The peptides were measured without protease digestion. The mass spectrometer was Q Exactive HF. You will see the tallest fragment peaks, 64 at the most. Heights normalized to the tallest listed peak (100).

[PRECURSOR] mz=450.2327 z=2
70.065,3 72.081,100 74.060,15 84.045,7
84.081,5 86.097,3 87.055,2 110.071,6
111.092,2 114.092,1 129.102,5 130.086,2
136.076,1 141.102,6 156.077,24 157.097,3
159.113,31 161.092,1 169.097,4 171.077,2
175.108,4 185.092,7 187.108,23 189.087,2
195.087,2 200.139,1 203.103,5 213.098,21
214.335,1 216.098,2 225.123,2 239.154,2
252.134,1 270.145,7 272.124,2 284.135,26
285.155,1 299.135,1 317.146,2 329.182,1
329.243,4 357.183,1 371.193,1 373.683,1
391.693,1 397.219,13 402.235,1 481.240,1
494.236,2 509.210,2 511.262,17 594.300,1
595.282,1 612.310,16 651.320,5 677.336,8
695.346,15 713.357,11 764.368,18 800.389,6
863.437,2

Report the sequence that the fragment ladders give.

The precursor ion (m/z 450.2327, charge 2+) has a neutral mass of 898.451 Da.

Starting from water plus a proton (19.018), the y series reads from the C-terminus:
y1 156.077: +137.059 = H
y2 213.098: +57.021 = G
y3 284.135: +71.037 = A
y4 397.219: +113.084 = L/I
y5 511.262: +114.043 = N
y6 612.310: +101.048 = T
y7 713.357: +101.047 = T
y8 800.389: +87.032 = S
Subtract the last y ion from the whole peptide (MH+): 99.07 = V

The match is VSTTNIAGH (calculated mass 898.451 Da). The mass differences alone cannot distinguish L from I.

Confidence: 99%
Peak labels: 156.077: y1+ | 213.098: y2+ | 284.135: y3+ | 397.219: y4+ | 511.262: y5+ | 612.310: y6+ | 713.357: y7+ | 357.183: y7++ | 800.389: y8+ | 187.108: b2+ | 195.087: y2-H2O+ | 494.236: y5-NH3+ | 594.300: y6-H2O+ | 595.282: y6-NH3+ | 695.346: y7-H2O+ | 391.693: y8-H2O++ | 169.097: b2-H2O+ | 270.145: b3-H2O+ | 371.193: b4-H2O+ | 159.113: a2+ | 161.092: internal-ST-CO | 171.077: internal-ST-H2O | 175.108: internal-TT-CO | 185.092: internal-TT-H2O | 189.087: internal-ST | 203.103: internal-TT | 216.098: internal-TN | 299.135: internal-TTN-H2O | 317.146: internal-TTN | 329.182: internal-TNI | 72.081: imm. V | 74.060: imm. T | 86.097: imm. L/I | 87.055: imm. N | 110.071: imm. H